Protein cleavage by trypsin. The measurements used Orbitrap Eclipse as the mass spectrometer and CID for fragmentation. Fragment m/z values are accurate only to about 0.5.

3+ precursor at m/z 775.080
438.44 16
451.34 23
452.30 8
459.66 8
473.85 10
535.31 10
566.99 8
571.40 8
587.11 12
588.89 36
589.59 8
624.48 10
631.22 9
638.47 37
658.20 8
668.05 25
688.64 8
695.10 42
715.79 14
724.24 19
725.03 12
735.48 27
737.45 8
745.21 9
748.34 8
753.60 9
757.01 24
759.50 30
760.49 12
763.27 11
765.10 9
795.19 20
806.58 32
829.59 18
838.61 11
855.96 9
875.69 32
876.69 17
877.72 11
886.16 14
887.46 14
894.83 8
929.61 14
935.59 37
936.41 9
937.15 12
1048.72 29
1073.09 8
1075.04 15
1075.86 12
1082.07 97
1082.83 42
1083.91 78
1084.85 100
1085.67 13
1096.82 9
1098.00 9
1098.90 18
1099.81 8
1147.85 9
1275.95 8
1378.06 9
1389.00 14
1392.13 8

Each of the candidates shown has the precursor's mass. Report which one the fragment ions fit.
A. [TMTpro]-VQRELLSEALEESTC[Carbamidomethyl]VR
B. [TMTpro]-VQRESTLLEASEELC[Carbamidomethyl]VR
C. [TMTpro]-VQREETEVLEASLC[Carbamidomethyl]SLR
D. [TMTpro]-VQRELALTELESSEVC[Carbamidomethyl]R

Candidate C. Ion types: b and y; matched: 5 for A, 5 for B, 20 for C and 4 for D.

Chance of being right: 98%
Interpreted peaks: y4 (535.31); y6 (735.48); y7 (806.58); y8 (935.59); y9 (1048.72); y10 (1147.85); b3 (688.64); b5++ (473.85); b7++ (588.89); b8 (1275.95); b8++ (638.47); b9 (1389.00); b9++ (695.10); b10++ (759.50); b11++ (795.19); b12++ (838.61); b16++ (1075.04); b5-NH3 (929.61); b12-H2O++ (829.59); b13-H2O++ (886.16); y8 13C (936.41)